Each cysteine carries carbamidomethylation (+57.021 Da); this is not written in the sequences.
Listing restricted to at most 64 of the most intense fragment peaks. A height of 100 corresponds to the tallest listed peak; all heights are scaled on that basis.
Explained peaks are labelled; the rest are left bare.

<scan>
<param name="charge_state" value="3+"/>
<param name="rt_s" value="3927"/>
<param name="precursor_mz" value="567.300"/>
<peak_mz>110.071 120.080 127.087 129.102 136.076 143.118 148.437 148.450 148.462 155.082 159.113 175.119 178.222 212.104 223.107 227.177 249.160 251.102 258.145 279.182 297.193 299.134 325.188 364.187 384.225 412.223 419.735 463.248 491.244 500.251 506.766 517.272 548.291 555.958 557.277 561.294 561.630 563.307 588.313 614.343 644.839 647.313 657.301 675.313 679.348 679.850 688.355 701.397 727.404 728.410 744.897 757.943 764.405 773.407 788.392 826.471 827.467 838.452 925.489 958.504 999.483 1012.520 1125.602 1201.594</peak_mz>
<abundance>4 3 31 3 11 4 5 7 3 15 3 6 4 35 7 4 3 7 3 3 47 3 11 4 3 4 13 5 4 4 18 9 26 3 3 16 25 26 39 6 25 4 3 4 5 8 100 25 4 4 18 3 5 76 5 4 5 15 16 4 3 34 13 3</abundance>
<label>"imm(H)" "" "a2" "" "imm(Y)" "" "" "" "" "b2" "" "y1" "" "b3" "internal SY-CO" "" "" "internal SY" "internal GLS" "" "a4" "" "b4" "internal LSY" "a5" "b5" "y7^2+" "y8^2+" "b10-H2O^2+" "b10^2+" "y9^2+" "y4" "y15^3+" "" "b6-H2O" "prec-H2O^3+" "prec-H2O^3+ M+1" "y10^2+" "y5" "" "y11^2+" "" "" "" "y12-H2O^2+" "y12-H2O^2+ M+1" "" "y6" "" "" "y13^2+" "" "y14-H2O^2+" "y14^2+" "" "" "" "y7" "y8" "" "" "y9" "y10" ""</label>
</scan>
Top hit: GPGLSYLSSHIANVER
How sure: firm, 99%
Close rivals: none close
Mods: none; Elemental formula: C74H118N22O24; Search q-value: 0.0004; Taxon: Bos taurus; Precursor neutral mass: 1698.878 Da

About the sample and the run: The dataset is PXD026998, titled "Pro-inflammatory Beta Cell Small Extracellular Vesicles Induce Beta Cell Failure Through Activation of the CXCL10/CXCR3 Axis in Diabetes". Source species: Mus musculus. Sample details: strain: MIN6; material: small extracellular vesicles from beta cells. The digesting enzyme was trypsin. Fragmentation by HCD; spectra measured on Orbitrap Fusion Lumos.